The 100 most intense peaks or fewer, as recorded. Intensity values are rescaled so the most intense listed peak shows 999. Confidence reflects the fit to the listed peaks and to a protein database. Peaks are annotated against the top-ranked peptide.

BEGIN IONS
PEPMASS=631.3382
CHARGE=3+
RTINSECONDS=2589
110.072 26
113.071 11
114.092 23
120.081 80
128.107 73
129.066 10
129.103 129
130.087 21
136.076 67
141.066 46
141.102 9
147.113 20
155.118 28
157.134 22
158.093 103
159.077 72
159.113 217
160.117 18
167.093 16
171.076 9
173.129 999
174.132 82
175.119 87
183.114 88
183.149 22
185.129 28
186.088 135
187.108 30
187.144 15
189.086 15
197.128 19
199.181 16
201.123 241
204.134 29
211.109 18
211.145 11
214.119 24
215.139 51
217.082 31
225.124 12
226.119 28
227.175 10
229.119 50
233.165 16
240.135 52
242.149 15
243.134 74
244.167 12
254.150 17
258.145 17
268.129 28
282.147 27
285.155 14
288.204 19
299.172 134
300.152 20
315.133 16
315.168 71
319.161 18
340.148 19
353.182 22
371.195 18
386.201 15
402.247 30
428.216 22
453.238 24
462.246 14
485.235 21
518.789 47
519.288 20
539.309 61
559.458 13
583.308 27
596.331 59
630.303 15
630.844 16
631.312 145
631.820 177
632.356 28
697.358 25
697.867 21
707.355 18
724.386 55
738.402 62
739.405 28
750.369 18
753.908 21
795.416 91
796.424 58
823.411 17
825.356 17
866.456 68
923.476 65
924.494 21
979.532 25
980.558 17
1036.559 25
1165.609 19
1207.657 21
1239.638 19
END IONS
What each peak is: imm H at 110.072 | AL-CO internal at 157.134 | y1-NH3 at 158.093 | a2 at 173.129 | a2 13C at 174.132 | y1 at 175.119 | b2-H2O at 183.114 | AL internal at 185.129 | NA internal at 186.088 | b2 at 201.123 | EV-H2O internal at 211.109 | VN internal at 214.119 | LE-CO internal at 215.139 | LE-H2O internal at 225.124 | EV internal at 229.119 | LQ internal at 242.149 | LE internal at 243.134 | VNA internal at 285.155 | y2 at 288.204 | NAL internal at 299.172 | b3 at 315.168 | ELQ-H2O internal at 353.182 | ELQ internal at 371.195 | b4 at 386.201 | y3 at 402.247 | NALE internal at 428.216 | y7^2+ at 462.246 | y8^2+ at 518.789 | y8^2+ 13C at 519.288 | y9^2+ at 583.308 | y4 at 596.331 | y11^2+ at 697.358 | y5-NH3 at 707.355 | y5 at 724.386 | y12^2+ at 753.908 | y6 at 795.416 | y6 13C at 796.424 | y7 at 923.476 | y8 at 1036.559 | y9 at 1165.609
Candidate peptides:
1. TVNALEVELQAQH[+57.0215]NLR [likely, 75%]
Precursor neutral mass: 1890.993 Da

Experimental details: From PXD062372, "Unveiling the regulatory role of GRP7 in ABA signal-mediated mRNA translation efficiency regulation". The biological source of the sample is Arabidopsis thaliana. Recorded for this sample: material: seedlings, 3 days old; strain: Col-0; genotype: pACTIN2::FLAG-eL18y transgenic; extract: anti-FLAG immunoprecipitate; method: in-gel digest, nanoLC-MS/MS Q Exactive. Proteins were digested with trypsin. Ion dissociation was performed by HCD.